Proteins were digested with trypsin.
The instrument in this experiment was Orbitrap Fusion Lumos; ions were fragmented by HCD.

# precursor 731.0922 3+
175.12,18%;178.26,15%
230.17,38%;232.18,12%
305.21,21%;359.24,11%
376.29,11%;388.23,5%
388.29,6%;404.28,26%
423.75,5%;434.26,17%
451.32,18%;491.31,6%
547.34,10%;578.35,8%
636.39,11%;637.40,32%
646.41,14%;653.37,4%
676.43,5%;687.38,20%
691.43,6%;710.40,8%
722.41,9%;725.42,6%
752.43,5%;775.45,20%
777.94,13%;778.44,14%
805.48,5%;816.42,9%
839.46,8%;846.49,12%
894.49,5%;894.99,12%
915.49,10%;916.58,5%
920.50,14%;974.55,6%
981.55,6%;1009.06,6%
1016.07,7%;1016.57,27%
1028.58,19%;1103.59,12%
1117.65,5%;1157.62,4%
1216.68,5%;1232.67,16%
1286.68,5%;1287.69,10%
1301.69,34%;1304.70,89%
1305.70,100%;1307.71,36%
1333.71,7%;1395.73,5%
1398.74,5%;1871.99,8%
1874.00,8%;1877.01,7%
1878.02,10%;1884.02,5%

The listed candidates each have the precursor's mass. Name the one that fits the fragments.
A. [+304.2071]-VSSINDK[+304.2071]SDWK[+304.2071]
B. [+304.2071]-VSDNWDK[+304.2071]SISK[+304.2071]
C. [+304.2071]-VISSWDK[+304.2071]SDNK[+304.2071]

Which one? A, [+304.2071]-VSSINDK[+304.2071]SDWK[+304.2071].

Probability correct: 99%
Fragment ions: 637.40 is y2 | 404.28 is b1 | 305.21 is tag ion | 451.32 is y1 | 920.50 is b6 | 778.44 is b9^2+i | 777.94 is b9^2 | 376.29 is a1 | 636.39 is y5^2 | 839.46 is y4 | 578.35 is b3 | 491.31 is b2 | 691.43 is b4 | 725.42 is prec-NH3^3 | 894.49 is y10^2 | 752.43 is y3 | 805.48 is b5
Apparently also in the isolation window: [+304.2071]-ELVEAQELAR, charge 2, m/z 731.42; its peaks: 175.12 is y1 | 359.24 is y3 | 547.34 is b2 | 646.41 is b3 | 687.38 is y6 | 775.45 is b4 | 816.42 is y7 | 846.49 is b5 | 915.49 is y8 | 974.55 is b6 | 1028.58 is y9 | 1103.59 is b7 | 1216.68 is b8